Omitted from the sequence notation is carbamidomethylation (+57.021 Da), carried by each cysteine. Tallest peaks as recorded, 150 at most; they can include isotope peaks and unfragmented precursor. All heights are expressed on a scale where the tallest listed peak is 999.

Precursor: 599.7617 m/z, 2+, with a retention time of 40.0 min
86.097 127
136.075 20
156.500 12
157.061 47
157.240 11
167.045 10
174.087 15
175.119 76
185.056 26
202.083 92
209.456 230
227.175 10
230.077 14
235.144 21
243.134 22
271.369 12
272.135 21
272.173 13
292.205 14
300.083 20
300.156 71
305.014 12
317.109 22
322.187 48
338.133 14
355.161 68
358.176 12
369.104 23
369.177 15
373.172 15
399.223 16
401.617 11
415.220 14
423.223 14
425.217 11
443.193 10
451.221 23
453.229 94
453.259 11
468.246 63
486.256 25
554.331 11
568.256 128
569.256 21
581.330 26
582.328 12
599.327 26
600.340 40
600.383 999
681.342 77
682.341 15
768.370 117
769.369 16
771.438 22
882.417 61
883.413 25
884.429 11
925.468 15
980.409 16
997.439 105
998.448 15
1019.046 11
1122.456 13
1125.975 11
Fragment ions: 175.12 -> y1, 322.19 -> y2, 453.23 -> y3, 568.26 -> y4, 681.34 -> y5, 768.37 -> y6, 882.42 -> y7, 997.44 -> y8, 202.08 -> b2, 317.11 -> b3, 980.41 -> y8-NH3, 185.06 -> b2-NH3, 300.08 -> b3-NH3, 174.09 -> a2, 230.08 -> int ND, 86.10 -> Imm-L/I, 569.26 -> y4+i, 682.34 -> y5+i, 769.37 -> y6+i, 883.41 -> y7+i, 998.45 -> y8+i
Candidate peptides:
1. SNDNSLDMFR 0.99
Mods: none
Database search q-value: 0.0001
Protein match: Sll1911 protein (sll1911, P73253)
Protein positions: 111-120
Taxon: Synechocystis sp.
Neutral mass: 1197.509 Da

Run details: The sample material stems from Synechocystis sp. PCC 6803 substr. GT-I. Experimental condition: strain: PCC 6803 substrain GT-I; material: cells; medium: BG-11; setting: turbidostat photobioreactor, artificial day-night light regime, 7% CO2. For digestion, trypsin was used. Mass spectrometer Q Exactive HF, fragmentation HCD.